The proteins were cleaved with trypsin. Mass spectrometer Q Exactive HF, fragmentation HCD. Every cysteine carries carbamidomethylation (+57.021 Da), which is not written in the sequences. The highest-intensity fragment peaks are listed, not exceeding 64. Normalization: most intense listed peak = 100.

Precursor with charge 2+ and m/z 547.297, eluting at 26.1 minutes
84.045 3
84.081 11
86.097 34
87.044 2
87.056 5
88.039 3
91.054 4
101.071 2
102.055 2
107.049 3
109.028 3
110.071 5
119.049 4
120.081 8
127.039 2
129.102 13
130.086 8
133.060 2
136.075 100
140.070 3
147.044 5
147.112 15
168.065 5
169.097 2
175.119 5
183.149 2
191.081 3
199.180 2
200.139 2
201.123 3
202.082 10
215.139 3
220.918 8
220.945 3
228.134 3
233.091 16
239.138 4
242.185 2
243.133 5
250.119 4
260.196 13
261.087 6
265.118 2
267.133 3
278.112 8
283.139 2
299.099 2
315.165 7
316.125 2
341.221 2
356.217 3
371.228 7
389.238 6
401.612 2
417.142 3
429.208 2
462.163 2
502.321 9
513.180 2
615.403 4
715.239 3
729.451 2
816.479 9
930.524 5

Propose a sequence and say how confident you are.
{"YNSNILELK": "99%"}

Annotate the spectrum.
136.075 -> Imm-Y, 86.097 -> Imm-L/I, 147.112 -> y1, 129.102 -> y1-H2O, 260.196 -> y2, 84.081 -> Imm-K-NH3, 202.082 -> NS internal, 816.479 -> y7, 502.321 -> y4, 278.112 -> b2, 130.086 -> y1-NH3, 371.228 -> y3-H2O, 315.165 -> SNI internal, 261.087 -> b2-NH3, 389.238 -> y3, 930.524 -> y8, 243.133 -> LE internal, 87.056 -> Imm-N, 615.403 -> y5, 250.119 -> a2, 228.134 -> NI internal, 84.045 -> Imm-E-H2O, 356.217 -> ILE internal, 215.139 -> LE-CO internal, 102.055 -> Imm-E, 429.208 -> NSNI internal, 462.163 -> b4-NH3, 200.139 -> NI-CO internal, 242.185 -> y2-H2O, 729.451 -> y6, 316.125 -> NSN internal

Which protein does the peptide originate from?
Coatomer subunit delta (PF3D7_1134800, Q8II16), residues 316 to 324.

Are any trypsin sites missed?
None.

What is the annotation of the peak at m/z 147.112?
m/z 147.112, ion y1, the last residue (K), charge 1+.

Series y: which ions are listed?
y1, y2, y3, y4, y5, y6, y7 and y8.